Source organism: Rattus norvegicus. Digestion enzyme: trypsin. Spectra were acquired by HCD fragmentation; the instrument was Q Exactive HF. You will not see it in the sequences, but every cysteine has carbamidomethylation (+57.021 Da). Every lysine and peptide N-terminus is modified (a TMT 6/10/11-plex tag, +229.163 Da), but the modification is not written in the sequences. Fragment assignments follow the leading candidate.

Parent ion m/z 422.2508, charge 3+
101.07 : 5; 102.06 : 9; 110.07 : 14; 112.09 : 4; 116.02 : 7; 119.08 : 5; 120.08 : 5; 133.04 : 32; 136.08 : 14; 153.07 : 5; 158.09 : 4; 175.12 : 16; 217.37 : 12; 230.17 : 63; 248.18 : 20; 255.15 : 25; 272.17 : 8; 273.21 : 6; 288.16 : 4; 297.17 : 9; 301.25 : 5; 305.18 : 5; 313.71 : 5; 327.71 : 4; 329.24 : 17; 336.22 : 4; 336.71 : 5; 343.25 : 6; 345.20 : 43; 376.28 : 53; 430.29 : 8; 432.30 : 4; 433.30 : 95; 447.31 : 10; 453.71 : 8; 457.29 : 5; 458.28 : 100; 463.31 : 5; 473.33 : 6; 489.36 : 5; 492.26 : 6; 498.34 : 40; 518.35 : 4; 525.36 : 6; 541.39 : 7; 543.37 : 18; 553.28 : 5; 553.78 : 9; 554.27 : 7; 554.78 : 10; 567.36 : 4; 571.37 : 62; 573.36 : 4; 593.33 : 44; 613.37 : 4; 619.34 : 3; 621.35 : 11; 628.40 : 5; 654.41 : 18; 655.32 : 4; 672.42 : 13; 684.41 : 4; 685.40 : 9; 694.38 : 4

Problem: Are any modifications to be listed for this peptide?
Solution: The answer is no.

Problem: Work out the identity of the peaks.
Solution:
* 102.06 = imm. E
* 133.04 = imm. C(cam)
* 230.17 = whole tag
* 297.17 = y(3)++
* 301.25 = a(1)+
* 329.24 = b(1)+
* 376.28 = y(1)+
* 430.29 = a(2)+
* 433.30 = y(2)+
* 458.28 = b(2)+
* 543.37 = a(3)+
* 571.37 = b(3)+
* 593.33 = y(3)+
* 654.41 = b(4)-H2O+
* 672.42 = b(4)+
* 694.38 = y(4)+

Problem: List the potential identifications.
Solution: VELTCGK
Match confidence: 99%

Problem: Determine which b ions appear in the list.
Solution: b1, b2, b3 and b4.